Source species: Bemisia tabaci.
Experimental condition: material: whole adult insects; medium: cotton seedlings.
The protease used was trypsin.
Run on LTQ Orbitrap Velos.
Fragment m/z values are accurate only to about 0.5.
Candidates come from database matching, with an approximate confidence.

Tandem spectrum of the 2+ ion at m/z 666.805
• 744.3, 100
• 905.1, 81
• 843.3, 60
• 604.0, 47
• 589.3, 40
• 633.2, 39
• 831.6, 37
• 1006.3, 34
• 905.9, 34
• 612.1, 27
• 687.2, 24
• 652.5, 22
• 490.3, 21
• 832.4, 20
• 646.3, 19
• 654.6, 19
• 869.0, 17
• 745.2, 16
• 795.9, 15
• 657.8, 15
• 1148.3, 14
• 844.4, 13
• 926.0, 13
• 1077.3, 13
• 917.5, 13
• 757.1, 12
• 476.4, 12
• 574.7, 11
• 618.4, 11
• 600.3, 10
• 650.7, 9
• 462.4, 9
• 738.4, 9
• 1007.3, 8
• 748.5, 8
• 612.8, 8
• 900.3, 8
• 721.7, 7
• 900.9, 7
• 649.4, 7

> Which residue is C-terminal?
R = arginine.

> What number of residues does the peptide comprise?
Peptide length = 12 residues.

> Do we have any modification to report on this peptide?
Yes. Reportable: methylthio (MMTS) blocking on C9.

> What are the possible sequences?
IAAAYVGSC(mmts)FER
Probability correct: 0.99

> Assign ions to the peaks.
{"744.3": "y6", "843.3": "y7", "589.3": "b6", "1006.3": "y8", "687.2": "y5", "490.3": "b5", "646.3": "b7", "745.2": "y6+i", "657.8": "parent-H2O^2", "1148.3": "y10", "844.4": "y7+i", "1077.3": "y9", "574.7": "y10^2", "600.3": "y4", "1007.3": "y8+i"}

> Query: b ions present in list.
b5, b6 and b7.